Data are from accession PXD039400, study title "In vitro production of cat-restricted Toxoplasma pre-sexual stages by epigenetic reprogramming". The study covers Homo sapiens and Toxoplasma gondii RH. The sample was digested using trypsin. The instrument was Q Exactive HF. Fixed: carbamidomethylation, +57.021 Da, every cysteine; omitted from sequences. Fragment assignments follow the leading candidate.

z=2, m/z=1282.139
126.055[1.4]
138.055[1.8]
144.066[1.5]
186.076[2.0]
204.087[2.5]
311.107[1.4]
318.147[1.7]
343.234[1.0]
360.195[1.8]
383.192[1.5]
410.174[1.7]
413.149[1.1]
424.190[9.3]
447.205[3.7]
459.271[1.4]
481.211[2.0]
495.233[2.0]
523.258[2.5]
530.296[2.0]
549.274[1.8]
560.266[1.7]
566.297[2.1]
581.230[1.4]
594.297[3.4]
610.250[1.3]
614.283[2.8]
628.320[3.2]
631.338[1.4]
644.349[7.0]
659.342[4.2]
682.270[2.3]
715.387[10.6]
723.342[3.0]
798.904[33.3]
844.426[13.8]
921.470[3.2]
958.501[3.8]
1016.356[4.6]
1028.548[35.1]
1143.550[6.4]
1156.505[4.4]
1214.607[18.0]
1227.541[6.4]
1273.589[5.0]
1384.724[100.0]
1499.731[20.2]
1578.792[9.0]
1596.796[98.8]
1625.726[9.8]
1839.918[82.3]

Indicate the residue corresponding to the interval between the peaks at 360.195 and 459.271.
The interval measures 99.076 and matches valine (V), residue mass 99.068.

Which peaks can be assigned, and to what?
311.107,int(YM[Oxidation])
318.147,int(M[Oxidation]VA)
360.195,y3
383.192,int(PDGL)
410.174,int(YM[Oxidation]V)
424.190,b3
459.271,y4
481.211,int(YM[Oxidation]VA)
523.258,b4
530.296,b5-CH4SO
594.297,b5
644.349,y6
659.342,b6-CH4SO
715.387,y7
723.342,b6
798.904,y16^2+
844.426,y8
1028.548,y10
1214.607,y12
1384.724,y14
1499.731,y15
1578.792,y16-H2O
1596.796,y16

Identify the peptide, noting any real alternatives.
LYM[Oxidation]VAEPFPDGLADAIEAGQVNAR
Confidence: very strong, 99%

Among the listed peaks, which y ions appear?
y3, y4, y6, y7, y8, y10, y12, y14, y15 and y16.

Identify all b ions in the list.
b3, b4, b5 and b6.

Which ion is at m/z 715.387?
The m/z 715.387 peak is y7, meaning the last 7 residues (AGQVNAR), charge 1+.